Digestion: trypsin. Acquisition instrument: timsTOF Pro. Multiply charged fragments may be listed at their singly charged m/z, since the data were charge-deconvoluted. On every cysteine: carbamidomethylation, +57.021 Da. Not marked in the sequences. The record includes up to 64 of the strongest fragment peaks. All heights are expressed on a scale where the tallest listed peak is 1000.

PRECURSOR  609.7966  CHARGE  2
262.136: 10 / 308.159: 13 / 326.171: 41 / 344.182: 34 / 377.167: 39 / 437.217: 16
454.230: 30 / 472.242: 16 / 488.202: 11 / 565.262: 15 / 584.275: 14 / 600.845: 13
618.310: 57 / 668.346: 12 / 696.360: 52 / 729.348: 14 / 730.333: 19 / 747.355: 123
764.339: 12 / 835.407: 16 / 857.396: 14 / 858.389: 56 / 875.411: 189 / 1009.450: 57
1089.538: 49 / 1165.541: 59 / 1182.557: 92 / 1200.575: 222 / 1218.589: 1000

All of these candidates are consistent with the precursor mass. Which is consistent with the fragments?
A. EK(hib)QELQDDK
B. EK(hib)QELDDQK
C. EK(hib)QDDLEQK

A, EK(hib)QELQDDK.

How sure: fairly confident
Interpreted peaks: y2+ = 262.136 | b2-H2O+ = 326.171 | b2+ = 344.182 | y3+ = 377.167 | b3-H2O+ = 454.230 | b3+ = 472.242 | y4-NH3+ = 488.202 | y5+ = 618.310 | b5-H2O+ = 696.360 | y6-H2O+ = 729.348 | y6-NH3+ = 730.333 | y6+ = 747.355 | y7-H2O+ = 857.396 | y7-NH3+ = 858.389 | y7+ = 875.411 | y8+ = 1089.538 | precursor+ = 1218.589